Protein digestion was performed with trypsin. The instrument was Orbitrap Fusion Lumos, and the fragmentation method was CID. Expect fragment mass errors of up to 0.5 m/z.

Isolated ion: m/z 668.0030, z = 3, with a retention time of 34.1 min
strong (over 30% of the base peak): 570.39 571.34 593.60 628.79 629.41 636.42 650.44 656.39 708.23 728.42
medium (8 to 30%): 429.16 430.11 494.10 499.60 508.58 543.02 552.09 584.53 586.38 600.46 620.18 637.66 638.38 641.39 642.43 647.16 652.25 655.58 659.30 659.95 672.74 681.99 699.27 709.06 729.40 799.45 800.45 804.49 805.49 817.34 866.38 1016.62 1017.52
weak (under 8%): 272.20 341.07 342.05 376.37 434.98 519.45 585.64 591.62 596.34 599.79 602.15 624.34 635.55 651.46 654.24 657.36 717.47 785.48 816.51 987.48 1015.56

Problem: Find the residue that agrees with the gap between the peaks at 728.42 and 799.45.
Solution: The gap equals 71.03 and corresponds to alanine (A), which has a residue mass of 71.04.

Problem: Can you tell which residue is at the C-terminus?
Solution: It is arginine (R).

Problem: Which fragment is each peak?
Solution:
* 272.20 = y2 +PR
* 570.39 = y5 +PNS
* 641.39 = y6 +A
* 728.42 = y7 +S
* 799.45 = y8 +A
* 987.48 = y10 +ST
* 656.39 = b4
* 785.48 = b5 +E
* 1015.56 = b7 +TE
* 552.09 = b8^2+ +S
* 866.38 = b15^2+
* 624.34 = y6-NH3
* 543.02 = b8-H2O^2+
* 593.60 = b9-H2O^2+
* 628.79 = b10-H2O^2+
* 571.34 = y5 13C
* 642.43 = y6 13C
* 657.36 = b4 13C
* 729.40 = y7 13C

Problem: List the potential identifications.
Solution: (tmt)-IPESETESTASAPNSPR
ID confidence: firm

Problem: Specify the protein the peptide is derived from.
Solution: Son of sevenless homolog 1 (SOS1, Q07889), residues 1068 to 1084.